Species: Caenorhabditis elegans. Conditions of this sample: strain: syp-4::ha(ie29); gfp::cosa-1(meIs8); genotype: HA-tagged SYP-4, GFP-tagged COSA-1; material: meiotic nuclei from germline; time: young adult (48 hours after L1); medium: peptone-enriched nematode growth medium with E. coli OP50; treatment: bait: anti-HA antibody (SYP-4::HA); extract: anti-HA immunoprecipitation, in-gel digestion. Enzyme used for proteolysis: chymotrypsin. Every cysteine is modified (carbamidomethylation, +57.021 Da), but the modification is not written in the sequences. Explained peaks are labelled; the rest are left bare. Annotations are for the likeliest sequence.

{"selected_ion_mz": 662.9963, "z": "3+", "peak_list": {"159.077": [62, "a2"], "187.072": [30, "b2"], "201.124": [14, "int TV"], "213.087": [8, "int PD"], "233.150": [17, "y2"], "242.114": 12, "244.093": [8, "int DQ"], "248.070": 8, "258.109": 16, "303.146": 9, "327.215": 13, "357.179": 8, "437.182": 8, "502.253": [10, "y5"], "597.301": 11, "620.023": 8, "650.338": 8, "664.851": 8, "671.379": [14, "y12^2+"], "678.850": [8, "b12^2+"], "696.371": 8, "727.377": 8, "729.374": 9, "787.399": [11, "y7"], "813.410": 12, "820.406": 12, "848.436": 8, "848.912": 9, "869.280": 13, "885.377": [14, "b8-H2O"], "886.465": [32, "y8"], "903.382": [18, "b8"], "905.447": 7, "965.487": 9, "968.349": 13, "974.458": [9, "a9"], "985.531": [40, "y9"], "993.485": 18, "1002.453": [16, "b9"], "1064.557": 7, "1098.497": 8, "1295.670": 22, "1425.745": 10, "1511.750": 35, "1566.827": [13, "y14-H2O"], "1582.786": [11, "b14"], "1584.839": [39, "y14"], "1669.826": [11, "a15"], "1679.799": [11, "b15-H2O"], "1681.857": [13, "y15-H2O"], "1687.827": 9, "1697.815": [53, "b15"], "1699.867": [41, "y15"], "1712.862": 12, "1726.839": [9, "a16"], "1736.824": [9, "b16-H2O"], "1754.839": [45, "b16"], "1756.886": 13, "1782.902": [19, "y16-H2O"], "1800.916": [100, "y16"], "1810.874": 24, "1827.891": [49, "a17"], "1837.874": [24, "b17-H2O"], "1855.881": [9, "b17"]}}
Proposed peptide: DATDQDRTVVVREPDGTL 99%
Chemical formula: C81H135N25O33
Theoretical neutral mass: 1985.9654 Da
Mass error: +0.8 ppm
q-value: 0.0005